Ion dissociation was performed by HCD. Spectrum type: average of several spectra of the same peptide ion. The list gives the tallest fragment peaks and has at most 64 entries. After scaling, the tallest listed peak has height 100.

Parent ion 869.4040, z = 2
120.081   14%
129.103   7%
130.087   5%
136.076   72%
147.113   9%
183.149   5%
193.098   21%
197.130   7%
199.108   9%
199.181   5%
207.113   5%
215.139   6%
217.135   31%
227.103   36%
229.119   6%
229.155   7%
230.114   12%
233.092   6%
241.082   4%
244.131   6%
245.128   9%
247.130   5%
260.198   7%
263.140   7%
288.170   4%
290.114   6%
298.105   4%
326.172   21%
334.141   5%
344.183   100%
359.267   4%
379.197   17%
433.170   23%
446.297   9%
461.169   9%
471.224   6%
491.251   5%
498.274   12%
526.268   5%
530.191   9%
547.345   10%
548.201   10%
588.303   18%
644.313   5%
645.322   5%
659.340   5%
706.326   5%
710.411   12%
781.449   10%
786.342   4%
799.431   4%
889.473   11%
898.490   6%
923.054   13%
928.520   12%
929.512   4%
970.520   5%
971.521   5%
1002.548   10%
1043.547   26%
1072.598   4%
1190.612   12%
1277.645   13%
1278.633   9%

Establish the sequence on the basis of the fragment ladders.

Charge 2+ and m/z 869.4040 put the neutral mass of the precursor at 1736.793 Da.

y series from the C-terminal end, starting value H2O + H+ (19.018):
y1 147.113: +128.095 = K
y2 260.198: +113.085 = L/I
y3 359.267: +99.069 = V
y4 446.297: +87.030 = S
y5 547.345: +101.048 = T
y6 710.411: +163.066 = Y
y7 781.449: +71.038 = A
y8 928.520: +147.071 = F
y9 1043.547: +115.027 = D
y10 1190.612: +147.065 = F
y11 1277.645: +87.033 = S
Last y ion to whole peptide (MH+): 460.16 = a gap (residues unknown)

b series, reading in from the N-terminus, initial value a proton (1.007):
b2 241.082: +240.075 = a gap that fits C + H (order open)
b3 298.105: +57.023 = G
b4 461.169: +163.064 = Y
b5 548.201: +87.032 = S

Reading, N- to C-terminus: <gap 240.075>GYSFDFAYTSVLK (unresolved stretches are given as masses). Any L could be I.

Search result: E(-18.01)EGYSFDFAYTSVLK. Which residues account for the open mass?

The gap of 240.075 is E(-18.01)E, calculated 240.075.
The whole peptide comes to 1736.793 Da, against 1736.793 measured.

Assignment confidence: 0.99
Fragment assignments: {"147.113": "y1+", "260.198": "y2+", "359.267": "y3+", "446.297": "y4+", "547.345": "y5+", "710.411": "y6+", "781.449": "y7+", "928.520": "y8+", "1043.547": "y9+", "1190.612": "y10+", "1277.645": "y11+", "241.082": "b2+", "298.105": "b3+", "461.169": "b4+", "548.201": "b5+", "129.103": "y1-H2O+", "130.087": "y1-NH3+", "530.191": "b5-H2O+", "433.170": "a4+", "334.141": "int. DFA", "120.081": "imm F", "136.076": "imm Y", "929.512": "y8+ 13C", "1278.633": "y11+ 13C"}